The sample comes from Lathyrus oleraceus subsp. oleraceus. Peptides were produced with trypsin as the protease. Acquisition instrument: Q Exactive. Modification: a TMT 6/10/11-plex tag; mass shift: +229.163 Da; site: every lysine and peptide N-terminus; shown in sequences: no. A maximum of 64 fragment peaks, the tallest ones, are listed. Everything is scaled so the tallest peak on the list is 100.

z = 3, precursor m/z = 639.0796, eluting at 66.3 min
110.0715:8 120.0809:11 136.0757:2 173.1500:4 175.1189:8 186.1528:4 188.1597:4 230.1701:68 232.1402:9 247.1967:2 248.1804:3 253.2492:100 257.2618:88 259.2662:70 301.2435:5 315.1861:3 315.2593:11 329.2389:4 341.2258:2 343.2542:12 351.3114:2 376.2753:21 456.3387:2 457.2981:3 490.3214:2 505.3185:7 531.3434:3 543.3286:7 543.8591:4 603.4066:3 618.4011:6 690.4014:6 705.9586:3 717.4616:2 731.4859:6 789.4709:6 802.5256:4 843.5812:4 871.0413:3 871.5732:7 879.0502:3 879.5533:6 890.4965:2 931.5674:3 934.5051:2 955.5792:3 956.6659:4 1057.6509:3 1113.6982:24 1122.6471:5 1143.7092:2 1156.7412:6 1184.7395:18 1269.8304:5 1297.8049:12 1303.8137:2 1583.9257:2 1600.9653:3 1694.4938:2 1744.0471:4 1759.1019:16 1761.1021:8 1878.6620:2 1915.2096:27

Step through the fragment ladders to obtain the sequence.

The precursor m/z of 639.0796 at charge 3+ translates to a neutral mass of 1914.217 Da.

y series, C-terminal residue first, counted from water plus a proton (19.018):
y1 376.2753: +357.2575 = K(+229.16)
y2 505.3185: +129.0432 = E
y3 618.4011: +113.0826 = L/I
y4 731.4859: +113.0848 = L/I
y5 802.5256: +71.0397 = A
y6 931.5674: +129.0418 = E
Subtracting the last y ion from MH+: 983.66 = a gap of unknown composition

For the b series, read from the N-terminus and start from a proton (1.007):
b1 343.2542: +342.2469 = L/I with the terminal +229.16
b2 457.2981: +114.0439 = N
b4 871.5732: +414.2751 = possibly G + K(+229.16) (order not shown)
b6 1113.6982: +242.1250 = possibly E + L/I (order not shown)
b7 1184.7395: +71.0413 = A

Between the cleavages of b 871.5732 and y 931.5674, by the precursor mass: 113.09 = L/I

So far the sequence reads LN[gap 414.2751]LEALLEK, with masses in place of the unread parts. L = Leu or Ile.

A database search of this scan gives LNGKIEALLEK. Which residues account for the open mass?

Gap 414.2751 -> GK(+229.16) (414.279)
Its calculated mass is 1914.212 Da, and the precursor gives 1914.217.

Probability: 0.99
Assignments:
mz,ion
376.2753,y1
505.3185,y2
618.4011,y3
731.4859,y4
802.5256,y5
931.5674,y6
343.2542,b1
457.2981,b2
871.5732,b4
1113.6982,b6
1184.7395,b7
705.9586,b9(2+)
315.2593,a1
843.5812,a4
1156.7412,a7
1915.2096,precursor
230.1701,tag ion